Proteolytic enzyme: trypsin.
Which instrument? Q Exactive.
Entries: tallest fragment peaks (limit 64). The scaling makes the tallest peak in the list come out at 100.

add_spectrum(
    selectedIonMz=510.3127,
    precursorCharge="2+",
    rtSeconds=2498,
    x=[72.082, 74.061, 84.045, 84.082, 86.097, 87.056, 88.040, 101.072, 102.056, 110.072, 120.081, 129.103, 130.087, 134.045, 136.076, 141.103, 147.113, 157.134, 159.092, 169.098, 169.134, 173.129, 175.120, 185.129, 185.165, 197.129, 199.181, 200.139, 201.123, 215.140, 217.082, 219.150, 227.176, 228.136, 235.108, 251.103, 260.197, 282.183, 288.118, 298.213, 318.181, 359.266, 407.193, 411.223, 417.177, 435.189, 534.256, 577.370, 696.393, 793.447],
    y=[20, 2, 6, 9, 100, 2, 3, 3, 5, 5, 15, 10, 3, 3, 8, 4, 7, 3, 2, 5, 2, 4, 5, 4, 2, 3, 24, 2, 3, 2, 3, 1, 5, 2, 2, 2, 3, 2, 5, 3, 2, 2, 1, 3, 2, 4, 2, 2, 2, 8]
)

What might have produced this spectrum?
LLSEAFVIK, high

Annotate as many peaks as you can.
72.082 -> imm V, 84.045 -> imm E-H2O, 84.082 -> imm K-NH3, 86.097 -> imm L/I, 102.056 -> imm E, 120.081 -> imm F, 129.103 -> y1-H2O, 130.087 -> y1-NH3, 147.113 -> y1, 173.129 -> LS-CO internal, 199.181 -> a2, 201.123 -> LS internal, 217.082 -> SE internal, 227.176 -> b2, 260.197 -> y2, 288.118 -> SEA internal, 318.181 -> AFV internal, 359.266 -> y3, 435.189 -> SEAF internal, 577.370 -> y5, 793.447 -> y7